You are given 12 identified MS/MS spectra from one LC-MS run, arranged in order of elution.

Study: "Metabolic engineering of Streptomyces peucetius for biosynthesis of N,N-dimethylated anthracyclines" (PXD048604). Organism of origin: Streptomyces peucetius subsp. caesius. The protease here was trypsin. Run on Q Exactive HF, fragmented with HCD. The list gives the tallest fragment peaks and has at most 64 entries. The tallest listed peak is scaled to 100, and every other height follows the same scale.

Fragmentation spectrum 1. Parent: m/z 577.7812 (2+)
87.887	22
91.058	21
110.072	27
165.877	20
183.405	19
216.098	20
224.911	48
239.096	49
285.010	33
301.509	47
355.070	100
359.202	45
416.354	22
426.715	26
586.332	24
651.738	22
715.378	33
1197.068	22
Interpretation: TNSHEQVPSR (prob. 0.99)
Ion assignments: 359.202: y3, 715.378: y6, 110.072: Imm-H, 426.715: y7++, 586.332: y5, 216.098: b2

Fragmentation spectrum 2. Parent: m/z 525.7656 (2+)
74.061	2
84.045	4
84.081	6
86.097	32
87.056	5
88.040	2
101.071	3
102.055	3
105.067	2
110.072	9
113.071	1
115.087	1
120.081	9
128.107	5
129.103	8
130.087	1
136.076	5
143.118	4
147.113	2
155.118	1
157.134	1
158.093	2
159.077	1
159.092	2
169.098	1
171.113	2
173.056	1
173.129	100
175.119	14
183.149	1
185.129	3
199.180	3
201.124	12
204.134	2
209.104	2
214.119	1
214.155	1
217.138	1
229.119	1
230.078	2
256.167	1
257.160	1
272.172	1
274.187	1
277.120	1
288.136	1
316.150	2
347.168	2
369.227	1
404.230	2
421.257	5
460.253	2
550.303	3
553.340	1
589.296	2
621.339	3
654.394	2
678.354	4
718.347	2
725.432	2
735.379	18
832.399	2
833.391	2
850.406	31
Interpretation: SIDGGAEFVR (prob. 0.99)
Ion assignments: 173.129: a2, 86.097: Imm-L/I, 850.406: y8, 735.379: y7, 175.119: y1, 201.124: b2, 120.081: Imm-F, 421.257: y3, 84.045: Imm-E-H2O, 678.354: y6, 550.303: y4, 102.055: Imm-E, 621.339: y5, 158.093: y1-NH3, 832.399: y8-H2O, 230.078: int. DGG, 404.230: y3-NH3, 718.347: y7-NH3, 316.150: b3, 88.040: Imm-D, 173.056: int. DG, 229.119: int. ID, 277.120: int. EF, 257.160: y2-NH3, 274.187: y2

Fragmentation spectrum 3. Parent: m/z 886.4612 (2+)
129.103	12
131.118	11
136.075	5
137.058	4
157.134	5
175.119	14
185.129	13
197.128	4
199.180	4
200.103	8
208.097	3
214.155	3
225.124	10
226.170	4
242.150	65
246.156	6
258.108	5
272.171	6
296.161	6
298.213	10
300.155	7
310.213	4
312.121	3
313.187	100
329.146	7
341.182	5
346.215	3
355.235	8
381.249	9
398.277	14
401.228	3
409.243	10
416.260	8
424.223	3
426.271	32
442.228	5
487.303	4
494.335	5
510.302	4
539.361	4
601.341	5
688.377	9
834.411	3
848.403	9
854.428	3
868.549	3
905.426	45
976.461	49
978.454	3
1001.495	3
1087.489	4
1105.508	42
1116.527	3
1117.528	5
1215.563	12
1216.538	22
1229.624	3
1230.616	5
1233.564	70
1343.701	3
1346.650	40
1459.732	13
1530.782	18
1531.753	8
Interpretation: LQALIQEAGC[Carbamidomethyl]SNAGLAR (prob. 0.99)
Ion assignments: 313.187: b3, 1233.564: y12, 242.150: b2, 976.461: y10, 905.426: y9, 1105.508: y11, 1346.650: y13, 426.271: b4, 1216.538: y12-NH3, 1530.782: y15, 175.119: y1, 398.277: a4, 185.129: int. AL, 1459.732: y14, 1215.563: y12-H2O, 298.213: int. ALI, 225.124: b2-NH3, 409.243: b4-NH3, 688.377: y7, 848.403: y8, 355.235: int. LIQ, 416.260: y4, 200.103: int. QA, 329.146: int. QEA, 296.161: b3-NH3, 246.156: y2, 442.228: int. IQEA, 601.341: y6, 258.108: int. QE, 157.134: int. AL-CO, 1087.489: y11-H2O, 539.361: b5, 487.303: y5, 214.155: a2

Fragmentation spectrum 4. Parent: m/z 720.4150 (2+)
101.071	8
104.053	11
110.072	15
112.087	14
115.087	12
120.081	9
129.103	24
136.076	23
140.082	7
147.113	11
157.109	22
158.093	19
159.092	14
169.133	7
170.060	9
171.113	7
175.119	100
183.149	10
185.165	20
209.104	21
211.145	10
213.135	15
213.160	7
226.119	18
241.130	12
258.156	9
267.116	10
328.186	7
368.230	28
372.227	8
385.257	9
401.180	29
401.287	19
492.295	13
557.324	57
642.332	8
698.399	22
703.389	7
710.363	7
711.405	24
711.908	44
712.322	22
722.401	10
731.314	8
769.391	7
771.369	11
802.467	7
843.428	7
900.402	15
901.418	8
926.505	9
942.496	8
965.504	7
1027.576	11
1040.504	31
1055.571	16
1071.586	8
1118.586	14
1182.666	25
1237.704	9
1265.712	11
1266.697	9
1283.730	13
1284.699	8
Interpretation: RTPGMVSNVLPLR (prob. 0.99)
Ion assignments: 175.119: y1, 711.908: prec-NH3++, 368.230: y3-NH3, 1182.666: y11, 711.405: prec-H2O++, 157.109: y1-H2O, 158.093: y1-NH3, 1055.571: b10, 112.087: Imm-R-NH3, 1283.730: y12, 241.130: b2-NH3, 1027.576: a10, 104.053: Imm-M, 1265.712: b12, 1266.697: y12-NH3, 258.156: b2, 385.257: y3, 642.332: b6, 942.496: b9, 843.428: b8
Probable co-eluting peptide: REDGSWPFAGYR (2+, m/z 720.84): 401.180: b3, 710.363: y6, 731.314: b6, 1040.504: y9

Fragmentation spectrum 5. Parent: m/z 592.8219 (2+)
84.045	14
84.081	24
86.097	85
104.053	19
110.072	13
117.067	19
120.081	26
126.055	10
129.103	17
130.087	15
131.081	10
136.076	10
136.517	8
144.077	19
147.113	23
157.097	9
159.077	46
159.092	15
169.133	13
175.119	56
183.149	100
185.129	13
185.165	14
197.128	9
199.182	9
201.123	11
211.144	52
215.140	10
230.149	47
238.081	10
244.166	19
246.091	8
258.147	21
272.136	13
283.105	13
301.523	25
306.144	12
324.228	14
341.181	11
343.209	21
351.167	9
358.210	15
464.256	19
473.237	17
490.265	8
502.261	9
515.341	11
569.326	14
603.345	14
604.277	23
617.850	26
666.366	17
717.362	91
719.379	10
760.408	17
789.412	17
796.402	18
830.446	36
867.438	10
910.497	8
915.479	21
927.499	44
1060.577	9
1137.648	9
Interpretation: TGVPILMDNPK (prob. 0.99)
Ion assignments: 717.362: y6, 86.097: Imm-L/I, 230.149: a3, 159.077: b2, 927.499: y8, 830.446: y7, 84.081: Imm-K-NH3, 604.277: y5, 147.113: y1, 258.147: b3, 464.256: y8++, 244.166: y2, 104.053: Imm-M, 129.103: y1-H2O, 473.237: y4, 358.210: y3, 130.087: y1-NH3, 324.228: int. PIL, 341.181: y3-NH3, 131.081: a2

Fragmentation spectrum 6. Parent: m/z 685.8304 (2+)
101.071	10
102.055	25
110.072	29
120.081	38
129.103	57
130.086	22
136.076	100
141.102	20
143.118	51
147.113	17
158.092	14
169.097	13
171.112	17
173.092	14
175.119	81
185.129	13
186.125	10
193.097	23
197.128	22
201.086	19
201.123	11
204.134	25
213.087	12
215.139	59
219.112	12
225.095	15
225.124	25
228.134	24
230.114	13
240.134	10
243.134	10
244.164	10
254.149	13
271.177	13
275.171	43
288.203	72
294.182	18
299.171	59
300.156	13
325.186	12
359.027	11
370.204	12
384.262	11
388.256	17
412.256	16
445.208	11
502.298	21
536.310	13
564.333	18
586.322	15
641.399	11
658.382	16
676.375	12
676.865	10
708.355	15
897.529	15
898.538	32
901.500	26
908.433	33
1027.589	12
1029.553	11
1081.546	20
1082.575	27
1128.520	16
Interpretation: ELGYAEGDIEFK (prob. 0.99)
Ion assignments: 136.076: Imm-Y, 215.139: a2, 129.103: y1-H2O, 120.081: Imm-F, 908.433: y8, 102.055: a1, 225.124: b2-H2O, 130.086: y1-NH3, 294.182: y2, 147.113: y1, 1128.520: y10, 708.355: y6, 300.156: b3, 536.310: y4, 445.208: b4-H2O, 243.134: b2

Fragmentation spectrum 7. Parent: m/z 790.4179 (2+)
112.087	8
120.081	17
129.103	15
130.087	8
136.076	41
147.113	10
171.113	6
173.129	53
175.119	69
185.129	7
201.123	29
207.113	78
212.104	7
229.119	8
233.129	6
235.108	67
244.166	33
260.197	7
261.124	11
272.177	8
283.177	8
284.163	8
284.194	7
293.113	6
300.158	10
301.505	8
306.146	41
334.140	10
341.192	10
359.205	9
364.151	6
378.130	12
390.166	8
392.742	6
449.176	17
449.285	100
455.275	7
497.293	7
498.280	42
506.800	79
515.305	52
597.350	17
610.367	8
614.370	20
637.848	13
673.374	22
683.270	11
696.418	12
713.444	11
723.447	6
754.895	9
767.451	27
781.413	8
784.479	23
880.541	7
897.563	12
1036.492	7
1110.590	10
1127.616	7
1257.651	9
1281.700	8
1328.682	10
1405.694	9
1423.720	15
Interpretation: AYAFDDIAVVPSRR (prob. 0.99)
Ion assignments: 449.285: y8++, 506.800: y9++, 207.113: a2, 175.119: y1, 235.108: b2, 515.305: y4, 498.280: y4-NH3, 136.076: Imm-Y, 306.146: b3, 201.123: int. DI-CO, 767.451: y7-NH3, 784.479: y7, 673.374: y12++, 614.370: y5, 120.081: Imm-F, 597.350: y5-NH3, 637.848: y11++, 696.418: y6-NH3, 378.130: int. FDD, 897.563: y8, 713.444: y6, 683.270: b6, 1110.590: y10-NH3, 300.158: int. DIA, 334.140: int. AFD, 341.192: int. PSR, 1328.682: y12-NH3, 754.895: y13++, 1257.651: y11-NH3, 112.087: Imm-R-NH3, 781.413: prec-H2O++, 284.163: int. VPS, 229.119: int. DI, 497.293: y4-H2O, 185.129: int. IA, 1127.616: y10, 880.541: y8-NH3, 392.742: y7++, 171.113: int. AV

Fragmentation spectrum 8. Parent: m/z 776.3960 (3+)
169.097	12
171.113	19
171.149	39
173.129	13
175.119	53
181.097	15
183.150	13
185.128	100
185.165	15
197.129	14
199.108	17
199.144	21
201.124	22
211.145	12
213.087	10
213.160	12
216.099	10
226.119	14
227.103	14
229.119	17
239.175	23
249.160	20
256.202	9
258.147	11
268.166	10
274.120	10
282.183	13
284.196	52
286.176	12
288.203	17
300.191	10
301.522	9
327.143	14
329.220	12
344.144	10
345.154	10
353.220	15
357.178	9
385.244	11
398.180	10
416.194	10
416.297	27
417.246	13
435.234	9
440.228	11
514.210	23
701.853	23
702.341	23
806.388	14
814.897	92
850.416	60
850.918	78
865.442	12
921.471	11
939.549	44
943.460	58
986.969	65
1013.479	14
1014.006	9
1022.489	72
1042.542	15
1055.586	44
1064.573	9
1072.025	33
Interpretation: ALVASWAPESAEEVGRQELER (prob. 0.90)
Ion assignments: 185.128: b2, 814.897: y14++, 850.918: y15++ iso1, 1022.489: y18++, 986.969: y17++, 850.416: y15++, 943.460: y16++, 175.119: y1, 284.196: b3, 1072.025: y19++, 701.853: y12++, 201.124: int. EV-CO, 171.113: int. VA, 199.108: int. PE-CO, 229.119: int. EV, 185.165: int. LV-CO, 227.103: int. PE, 1013.479: y18-H2O++, 327.143: int. ASW-H2O, 806.388: y14-NH3++, 417.246: y3, 169.097: int. AP, 213.160: int. LV, 258.147: int. VAS, 274.120: int. SW, 416.194: int. ASWA, 345.154: int. ASW, 435.234: y7-H2O++, 256.202: a3

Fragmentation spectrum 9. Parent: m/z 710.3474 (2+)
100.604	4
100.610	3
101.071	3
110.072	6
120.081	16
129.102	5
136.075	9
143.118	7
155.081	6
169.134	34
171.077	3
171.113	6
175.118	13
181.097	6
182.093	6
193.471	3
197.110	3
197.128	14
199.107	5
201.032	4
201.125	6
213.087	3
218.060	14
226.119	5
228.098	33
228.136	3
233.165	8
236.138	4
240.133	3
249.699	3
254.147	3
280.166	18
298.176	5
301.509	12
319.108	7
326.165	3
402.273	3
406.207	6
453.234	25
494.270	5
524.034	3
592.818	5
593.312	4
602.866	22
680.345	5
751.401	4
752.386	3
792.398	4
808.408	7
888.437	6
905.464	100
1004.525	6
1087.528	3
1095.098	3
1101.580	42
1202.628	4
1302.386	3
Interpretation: GC[Carbamidomethyl]TPAPGAWTVFR (prob. 0.90)
Ion assignments: 1101.580: y10, 120.081: Imm-F, 218.060: b2, 175.118: y1, 319.108: b3, 1004.525: y9, 226.119: int. APG, 592.818: y11-H2O++, 593.312: y11-NH3++, 1202.628: y11

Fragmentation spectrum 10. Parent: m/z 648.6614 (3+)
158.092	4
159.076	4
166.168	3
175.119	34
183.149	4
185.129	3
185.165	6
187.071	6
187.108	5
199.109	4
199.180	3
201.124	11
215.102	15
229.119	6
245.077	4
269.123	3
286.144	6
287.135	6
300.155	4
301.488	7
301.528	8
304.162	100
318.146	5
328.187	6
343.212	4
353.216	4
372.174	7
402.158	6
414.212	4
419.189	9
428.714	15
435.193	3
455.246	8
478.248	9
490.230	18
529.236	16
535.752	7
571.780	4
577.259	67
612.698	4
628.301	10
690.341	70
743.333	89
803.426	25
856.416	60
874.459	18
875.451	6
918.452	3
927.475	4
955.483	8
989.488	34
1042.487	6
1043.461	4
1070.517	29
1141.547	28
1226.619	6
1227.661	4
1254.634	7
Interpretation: ARGEDVDLVDALLSADER (prob. 0.99)
Ion assignments: 304.162: y2, 743.333: b7, 690.341: y6, 577.259: y5, 856.416: b8, 989.488: y9, 175.119: y1, 1070.517: b10, 1141.547: b11, 803.426: y7, 490.230: y4, 874.459: y8, 529.236: b5, 215.102: int. DV, 428.714: b8++, 201.124: int. LS, 628.301: b6, 419.189: y3, 478.248: b9++, 955.483: b9, 535.752: b10++, 1254.634: b12, 372.174: b7++, 187.071: int. GE, 328.187: int. VDL, 287.135: y2-NH3, 402.158: y3-NH3, 229.119: int. DL, 187.108: int. DV-CO, 300.155: int. DAL, 414.212: b4, 159.076: int. SA, 158.092: y1-NH3, 245.077: int. ED, 185.129: int. AL

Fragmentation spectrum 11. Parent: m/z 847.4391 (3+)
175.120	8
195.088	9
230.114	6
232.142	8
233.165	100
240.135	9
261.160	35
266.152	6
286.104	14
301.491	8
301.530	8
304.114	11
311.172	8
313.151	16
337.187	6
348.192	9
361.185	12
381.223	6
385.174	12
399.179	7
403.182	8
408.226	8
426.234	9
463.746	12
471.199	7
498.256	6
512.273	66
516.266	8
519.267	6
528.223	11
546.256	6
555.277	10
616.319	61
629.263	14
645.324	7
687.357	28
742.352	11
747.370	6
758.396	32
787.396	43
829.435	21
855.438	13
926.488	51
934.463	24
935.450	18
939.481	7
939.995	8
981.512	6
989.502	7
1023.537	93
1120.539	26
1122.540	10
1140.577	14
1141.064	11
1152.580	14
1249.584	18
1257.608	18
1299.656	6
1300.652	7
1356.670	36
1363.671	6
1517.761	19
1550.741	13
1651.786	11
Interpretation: FLSDTVLLTGHGFEPPAAAPTWGR (prob. 0.99)
Ion assignments: 233.165: a2, 1023.537: y10, 512.273: y10++, 616.319: y5, 926.488: y9, 1356.670: y13, 261.160: b2, 758.396: y7, 687.357: y6, 829.435: y8, 1517.761: b14, 1140.577: y22++, 1152.580: y11, 286.104: int. SDT-H2O, 1550.741: y15, 463.746: y9++, 304.114: int. SDT, 1651.786: y16, 195.088: int. GH, 348.192: b3, 240.135: int. PAA, 175.120: y1, 403.182: int. SDTV, 232.142: y2, 408.226: int. PPAAA, 311.172: int. PAAA, 471.199: int. HGFE, 939.481: y18++, 1300.652: y12 iso1, 645.324: b6-H2O, 399.179: int. GHGF, 546.256: b5-H2O, 519.267: y4, 337.187: int. PPAA, 747.370: y14++, 266.152: int. PPA, 1299.656: y12

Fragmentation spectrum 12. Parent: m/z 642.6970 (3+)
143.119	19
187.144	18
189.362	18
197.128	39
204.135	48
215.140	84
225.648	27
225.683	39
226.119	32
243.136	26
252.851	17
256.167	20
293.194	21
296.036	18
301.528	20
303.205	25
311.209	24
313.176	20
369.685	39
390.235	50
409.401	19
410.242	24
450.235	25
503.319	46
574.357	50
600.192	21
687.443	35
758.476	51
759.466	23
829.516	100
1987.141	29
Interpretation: ELPAGLAMNTVAALALSVGK (prob. 0.90)
Ion assignments: 829.516: y9, 215.140: a2, 758.476: y8, 390.235: y4, 574.357: y6, 204.135: y2, 503.319: y5, 687.443: y7, 226.119: int. PAG, 243.136: b2, 450.235: b5-H2O, 303.205: y3, 410.242: int. PAGLA, 256.167: int. AAL